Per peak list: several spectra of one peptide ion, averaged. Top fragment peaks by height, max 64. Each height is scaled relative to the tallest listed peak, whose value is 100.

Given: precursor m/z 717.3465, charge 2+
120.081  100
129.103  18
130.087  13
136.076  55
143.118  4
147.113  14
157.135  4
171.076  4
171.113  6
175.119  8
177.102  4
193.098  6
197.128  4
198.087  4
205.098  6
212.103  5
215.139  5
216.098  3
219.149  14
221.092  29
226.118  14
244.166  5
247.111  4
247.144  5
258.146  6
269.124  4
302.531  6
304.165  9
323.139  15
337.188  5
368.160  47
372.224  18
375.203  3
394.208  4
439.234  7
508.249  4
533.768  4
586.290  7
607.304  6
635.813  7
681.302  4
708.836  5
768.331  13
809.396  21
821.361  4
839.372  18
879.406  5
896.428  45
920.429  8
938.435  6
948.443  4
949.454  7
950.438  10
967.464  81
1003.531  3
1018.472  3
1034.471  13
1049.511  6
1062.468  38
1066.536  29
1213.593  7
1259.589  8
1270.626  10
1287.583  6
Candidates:
* YGFVASGMLNPQK with a sodium ion in place of a proton (+21.982 Da); the site is not settled (almost certain)
Ion assignments: 394.21: y3; 508.25: y4; 809.40: y7; 896.43: y8; 967.46: y9; 1066.54: y10; 533.77: y10(2+); 1213.59: y11; 607.30: y11(2+); 1270.63: y12; 635.81: y12(2+); 221.09: b2; 368.16: b3; 879.41: y8-NH3; 949.45: y9-H2O; 950.44: y9-NH3; 1049.51: y10-NH3; 193.10: a2; 708.84: precursor-NH3(2+); 143.12: int VA-CO; 171.11: int VA; 177.10: int GF-CO; 198.09: int ASG-H2O; 205.10: int GF; 212.10: int NP; 216.10: int ASG; 219.15: int FV-CO; 226.12: int PQ; 247.14: int FV; 258.15: int VAS; 304.17: int GFV; 375.20: int GFVA; 120.08: Imm-F; 136.08: Imm-Y

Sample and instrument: Species: Escherichia coli. Peptides were fragmented with HCD.